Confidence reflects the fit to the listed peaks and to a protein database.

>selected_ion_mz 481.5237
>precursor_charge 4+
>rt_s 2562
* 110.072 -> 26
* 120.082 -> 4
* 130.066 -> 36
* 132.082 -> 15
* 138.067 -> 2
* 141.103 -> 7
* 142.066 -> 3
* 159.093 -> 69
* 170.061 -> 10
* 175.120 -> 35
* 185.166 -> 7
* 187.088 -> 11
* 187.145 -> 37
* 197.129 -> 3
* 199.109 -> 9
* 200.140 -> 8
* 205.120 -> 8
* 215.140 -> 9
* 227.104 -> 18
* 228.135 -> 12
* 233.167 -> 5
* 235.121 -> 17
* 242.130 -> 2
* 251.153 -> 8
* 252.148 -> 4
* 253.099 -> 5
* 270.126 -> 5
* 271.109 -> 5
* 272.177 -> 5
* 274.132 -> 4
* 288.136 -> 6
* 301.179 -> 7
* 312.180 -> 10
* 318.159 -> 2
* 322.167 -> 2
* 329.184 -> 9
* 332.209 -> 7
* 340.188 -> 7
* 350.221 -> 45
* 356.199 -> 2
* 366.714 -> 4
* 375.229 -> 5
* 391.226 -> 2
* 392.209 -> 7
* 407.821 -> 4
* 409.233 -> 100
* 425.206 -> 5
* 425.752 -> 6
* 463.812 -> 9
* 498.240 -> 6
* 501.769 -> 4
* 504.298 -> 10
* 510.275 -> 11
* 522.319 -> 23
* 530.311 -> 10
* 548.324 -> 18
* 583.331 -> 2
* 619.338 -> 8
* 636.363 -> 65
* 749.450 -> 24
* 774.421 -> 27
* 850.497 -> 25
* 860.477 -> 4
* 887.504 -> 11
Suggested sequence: VLHPTPELWTLNLPHR
Confidence in the match: 99%
Close rivals: none
Modified residues: none | Elemental formula: C90H139N25O22 | Monoisotopic mass: 1922.0527 Da | Precursor mass error: +6.8 ppm | Backbone bonds with an ion: 11 of 15 | Protein's organism: Homo sapiens
Assignments:
  409.233 y(3)+
  159.093 immonium W
  636.363 y(5)+
  350.221 b(3)+
  187.145 TL-CO internal
  175.120 y(1)+
  774.421 b(7)+
  110.072 immonium H
  850.497 y(7)+
  749.450 y(6)+
  522.319 y(4)+
  548.324 b(5)+
  227.104 PE internal
  235.121 HP internal
  228.135 LN internal
  510.275 y(8)-NH3++
  887.504 b(8)+
  530.311 b(5)-H2O+
  312.180 y(2)+
  215.140 TL internal
  199.109 PT internal
  329.184 TLN internal
  619.338 y(5)-NH3+
  205.120 y(3)++
  200.140 LN-CO internal
  251.153 LH internal
  340.188 PEL internal
  332.209 b(3)-H2O+
  392.209 y(3)-NH3+
  185.166 a(2)+
  425.752 y(7)++
  288.136 WT internal
  425.206 PTPE internal
  375.229 y(6)++
  270.126 WT-H2O internal
  366.714 y(6)-NH3++
  197.129 TL-H2O internal
  391.226 y(3)-H2O+

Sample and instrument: The sample was sourced from Homo sapiens. Fragmentation was carried out by HCD.